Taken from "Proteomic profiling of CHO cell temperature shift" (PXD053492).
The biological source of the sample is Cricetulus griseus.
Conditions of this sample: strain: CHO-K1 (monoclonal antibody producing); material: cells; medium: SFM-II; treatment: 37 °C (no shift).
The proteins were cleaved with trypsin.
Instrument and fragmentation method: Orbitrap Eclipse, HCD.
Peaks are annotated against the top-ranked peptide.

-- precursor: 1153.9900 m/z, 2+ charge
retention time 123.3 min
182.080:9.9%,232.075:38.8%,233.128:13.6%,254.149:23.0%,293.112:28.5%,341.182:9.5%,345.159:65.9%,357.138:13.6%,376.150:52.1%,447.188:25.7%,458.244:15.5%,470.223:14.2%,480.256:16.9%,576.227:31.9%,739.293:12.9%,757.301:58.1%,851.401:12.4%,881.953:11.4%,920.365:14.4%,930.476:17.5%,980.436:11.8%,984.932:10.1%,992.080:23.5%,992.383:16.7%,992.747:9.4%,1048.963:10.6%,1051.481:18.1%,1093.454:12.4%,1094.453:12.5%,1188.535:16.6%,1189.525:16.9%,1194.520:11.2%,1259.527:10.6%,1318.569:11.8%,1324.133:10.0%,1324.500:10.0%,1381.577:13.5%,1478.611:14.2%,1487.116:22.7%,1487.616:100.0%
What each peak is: 182.08 is y1 +Y, 757.30 is y6, 920.37 is y7 +Y, 232.08 is b2 +AC[+57.0215], 345.16 is b3 +L, 458.24 is b4 +L, 293.11 is y2-H2O, 739.29 is y6-H2O, 376.15 is int(PYD), 447.19 is int(PYDA), 576.23 is int(PYDAE)
Candidates, best first: {"AC[+57.0215]LLPETVNMEEYPYDAEY": "90%"}
Modified residues: carbamidomethylation on C2 | Chemical formula: C102H147N21O36S2 | Calculated monoisotopic mass: 2305.9759 Da | Error: -4.5 ppm | Bonds covered: 6 of 18 | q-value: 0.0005 | Protein: Aldose reductase-related protein 2 (AKR1B8, O08782) | Residues: 298-316 | Organism: Cricetulus griseus | Neutral mass: 2305.965 Da | Order not shown by the fragments: A1-C2, P5-E12, P14-E18
Further peaks fit a co-eluting peptide: LSGTEPDDEEYQEFEEMLEHAEGAQDFASR [z=3] - 480.26 is y4, 851.40 is y8, 980.44 is y9, 1051.48 is y10, 1188.54 is y11